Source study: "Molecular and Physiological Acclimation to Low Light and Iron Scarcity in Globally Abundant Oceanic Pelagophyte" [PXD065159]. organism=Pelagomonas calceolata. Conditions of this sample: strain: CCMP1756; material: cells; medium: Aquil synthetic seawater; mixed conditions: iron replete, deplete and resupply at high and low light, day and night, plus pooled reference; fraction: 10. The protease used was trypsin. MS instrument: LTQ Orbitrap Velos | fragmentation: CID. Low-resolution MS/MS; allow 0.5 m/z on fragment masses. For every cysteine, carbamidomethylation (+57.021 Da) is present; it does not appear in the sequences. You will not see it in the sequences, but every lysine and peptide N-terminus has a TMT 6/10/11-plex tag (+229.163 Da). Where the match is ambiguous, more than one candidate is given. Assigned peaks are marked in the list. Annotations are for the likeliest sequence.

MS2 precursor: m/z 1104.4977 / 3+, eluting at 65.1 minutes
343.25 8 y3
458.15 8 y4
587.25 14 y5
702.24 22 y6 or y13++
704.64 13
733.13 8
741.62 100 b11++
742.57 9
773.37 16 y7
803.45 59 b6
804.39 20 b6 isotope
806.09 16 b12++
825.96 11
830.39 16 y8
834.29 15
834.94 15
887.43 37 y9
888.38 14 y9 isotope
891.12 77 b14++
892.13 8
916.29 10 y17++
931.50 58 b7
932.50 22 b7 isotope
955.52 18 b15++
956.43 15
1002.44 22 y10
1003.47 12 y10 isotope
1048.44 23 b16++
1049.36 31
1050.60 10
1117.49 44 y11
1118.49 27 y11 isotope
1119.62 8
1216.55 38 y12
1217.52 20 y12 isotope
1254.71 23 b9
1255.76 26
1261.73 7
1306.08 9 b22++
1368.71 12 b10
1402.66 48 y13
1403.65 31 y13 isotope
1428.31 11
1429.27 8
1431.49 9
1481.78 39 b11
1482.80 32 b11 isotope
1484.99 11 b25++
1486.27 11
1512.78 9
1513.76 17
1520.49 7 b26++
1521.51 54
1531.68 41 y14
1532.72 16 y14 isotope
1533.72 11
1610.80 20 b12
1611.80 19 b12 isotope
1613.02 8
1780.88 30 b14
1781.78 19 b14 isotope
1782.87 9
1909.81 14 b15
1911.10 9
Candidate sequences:
  AATCAVQYCNIEGIEWVDDGGADEDAPR (prob. 99%)
Modified residues: only the fixed ones; Cleavages seen: 19 of 27; Protein's organism: Pelagomonas calceolata; Observed mass: 3310.471 Da; Order not shown by the fragments: A1-V6, Y8-C9, G13-I14, P27-R28